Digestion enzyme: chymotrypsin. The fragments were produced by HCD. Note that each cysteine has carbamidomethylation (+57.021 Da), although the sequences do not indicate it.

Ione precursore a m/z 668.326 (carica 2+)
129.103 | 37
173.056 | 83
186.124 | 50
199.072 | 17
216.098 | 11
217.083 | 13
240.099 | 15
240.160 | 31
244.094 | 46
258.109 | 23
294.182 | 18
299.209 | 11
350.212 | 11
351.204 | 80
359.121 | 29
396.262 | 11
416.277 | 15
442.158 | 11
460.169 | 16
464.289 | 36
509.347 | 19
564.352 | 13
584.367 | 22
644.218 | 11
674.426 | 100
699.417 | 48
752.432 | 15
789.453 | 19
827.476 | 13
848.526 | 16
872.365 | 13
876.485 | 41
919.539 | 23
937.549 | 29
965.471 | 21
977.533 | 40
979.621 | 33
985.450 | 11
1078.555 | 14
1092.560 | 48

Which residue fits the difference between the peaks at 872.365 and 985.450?
The residue mass of leucine or isoleucine (L/I) is 113.084, which matches the gap of 113.085.

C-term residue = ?
Phenylalanine [F].

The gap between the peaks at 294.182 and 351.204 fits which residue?
Spacing 57.022 -> glycine (G), residue mass 57.021.

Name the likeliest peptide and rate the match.
1) DGAN[Deamidated]TSDPLLGKF (0.99)

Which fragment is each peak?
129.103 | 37 n/a
173.056 | 83 b2
186.124 | 50 internal-GK
199.072 | 17 internal-N[Deamidated]T-H2O
216.098 | 11 a3
217.083 | 13 internal-N[Deamidated]T
240.099 | 15 n/a
240.160 | 31 n/a
244.094 | 46 b3
258.109 | 23 n/a
294.182 | 18 y2
299.209 | 11 internal-LGK
350.212 | 11 n/a
351.204 | 80 y3
359.121 | 29 b4
396.262 | 11 n/a
416.277 | 15 n/a
442.158 | 11 b5-H2O
460.169 | 16 b5
464.289 | 36 y4
509.347 | 19 internal-PLLGK
564.352 | 13 n/a
584.367 | 22 n/a
644.218 | 11 b7-H2O
674.426 | 100 y6
699.417 | 48 n/a
752.432 | 15 n/a
789.453 | 19 y7
827.476 | 13 n/a
848.526 | 16 n/a
872.365 | 13 b9
876.485 | 41 y8
919.539 | 23 n/a
937.549 | 29 n/a
965.471 | 21 n/a
977.533 | 40 y9
979.621 | 33 n/a
985.450 | 11 b10
1078.555 | 14 n/a
1092.560 | 48 y10

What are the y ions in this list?
y2, y3, y4, y6, y7, y8, y9 and y10.